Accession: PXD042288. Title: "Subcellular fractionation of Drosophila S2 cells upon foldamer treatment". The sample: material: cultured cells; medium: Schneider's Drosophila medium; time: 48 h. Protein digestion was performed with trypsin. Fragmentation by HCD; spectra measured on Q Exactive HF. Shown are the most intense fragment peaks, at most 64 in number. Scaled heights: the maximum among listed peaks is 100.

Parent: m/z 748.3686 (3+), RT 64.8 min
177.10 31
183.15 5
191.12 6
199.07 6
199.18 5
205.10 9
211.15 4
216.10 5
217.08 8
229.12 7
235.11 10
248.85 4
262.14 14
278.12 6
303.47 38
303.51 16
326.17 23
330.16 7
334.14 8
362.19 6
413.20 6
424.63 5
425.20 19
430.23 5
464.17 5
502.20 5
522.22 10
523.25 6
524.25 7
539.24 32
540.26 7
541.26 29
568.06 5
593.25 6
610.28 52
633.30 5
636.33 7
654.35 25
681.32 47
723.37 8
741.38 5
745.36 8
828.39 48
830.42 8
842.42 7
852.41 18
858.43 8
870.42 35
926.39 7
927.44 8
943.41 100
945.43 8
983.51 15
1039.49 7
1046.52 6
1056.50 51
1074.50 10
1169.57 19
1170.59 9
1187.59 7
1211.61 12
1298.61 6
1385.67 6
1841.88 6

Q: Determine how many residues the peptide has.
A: Residue count: 20.

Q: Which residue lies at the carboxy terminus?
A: Lysine (K)

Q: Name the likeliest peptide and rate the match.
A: GFPLDSQISELLDFAANYDK (confident, 99%)

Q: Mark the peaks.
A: 262.14 -> y2, 425.20 -> y3, 539.24 -> y4, 610.28 -> y5, 681.32 -> y6, 828.39 -> y7, 943.41 -> y8, 1056.50 -> y9, 1169.57 -> y10, 1298.61 -> y11, 1385.67 -> y12, 205.10 -> b2, 745.36 -> b7, 858.43 -> b8, 1074.50 -> b10, 1187.59 -> b11, 522.22 -> y4-NH3, 593.25 -> y5-NH3, 926.39 -> y8-NH3, 1039.49 -> y9-NH3, 927.44 -> b9-H2O, 177.10 -> a2, 1046.52 -> a10, 183.15 -> int(PL-CO), 199.07 -> int(SE-H2O), 211.15 -> int(PL), 216.10 -> int(SQ), 217.08 -> int(SE), 229.12 -> int(LD), 278.12 -> int(NY), 326.17 -> int(PLD), 330.16 -> int(ISE), 334.14 -> int(DFA), 413.20 -> int(PLDS), 541.26 -> int(PLDSQ), 654.35 -> int(PLDSQI)